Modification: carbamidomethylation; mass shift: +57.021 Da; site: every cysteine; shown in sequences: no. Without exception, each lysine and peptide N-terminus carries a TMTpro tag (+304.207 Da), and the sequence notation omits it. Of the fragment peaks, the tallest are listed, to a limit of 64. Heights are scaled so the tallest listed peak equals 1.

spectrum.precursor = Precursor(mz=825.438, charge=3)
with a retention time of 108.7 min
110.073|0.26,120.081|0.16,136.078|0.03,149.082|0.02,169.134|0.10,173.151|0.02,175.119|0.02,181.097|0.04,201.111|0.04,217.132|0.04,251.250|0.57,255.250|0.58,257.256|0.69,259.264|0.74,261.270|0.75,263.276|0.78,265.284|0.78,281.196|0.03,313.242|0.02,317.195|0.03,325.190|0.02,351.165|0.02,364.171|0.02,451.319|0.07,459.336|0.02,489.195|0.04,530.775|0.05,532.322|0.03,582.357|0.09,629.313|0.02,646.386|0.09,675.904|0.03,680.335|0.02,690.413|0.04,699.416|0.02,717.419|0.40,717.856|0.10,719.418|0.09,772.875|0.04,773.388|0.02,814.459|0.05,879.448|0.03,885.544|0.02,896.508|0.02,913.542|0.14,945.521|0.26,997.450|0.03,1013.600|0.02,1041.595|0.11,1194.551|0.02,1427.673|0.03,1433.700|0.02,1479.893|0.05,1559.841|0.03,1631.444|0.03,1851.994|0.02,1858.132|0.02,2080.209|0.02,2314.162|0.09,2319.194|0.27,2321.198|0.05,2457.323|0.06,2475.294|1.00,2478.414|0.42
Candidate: NLNAPVQPFEDPEHMK
Certainty: very strong, 99%
PTMs: only the fixed ones; Calculated monoisotopic mass: 2473.2921 Da; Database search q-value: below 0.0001; Residues the ladder does not order: N1-N3, P8-E10, P12-E13
Annotated peaks: y1 (451.32); y2 (582.36); y3 (719.42); y5 (945.52); y6^2 (530.78); y9 (1433.70); y12^2 (879.45); b3 (646.39); b4 (717.42); b5 (814.46); b6 (913.54); b7 (1041.60); y10-NH3^2 (772.88); b4-H2O (699.42); b6-NH3 (896.51); a6 (885.54); a7 (1013.60); immonium H (110.07); immonium F (120.08)

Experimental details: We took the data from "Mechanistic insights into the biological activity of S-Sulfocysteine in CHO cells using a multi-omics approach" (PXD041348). Sample origin: Cricetulus griseus. The sample: run type: fraction series; strain: CHO-K1 GS; material: cells; extract: tryptic peptides, high pH reversed-phase fraction; fraction: fraction 3. The proteins underwent trypsin digestion. The instrument in this experiment was timsTOF Pro.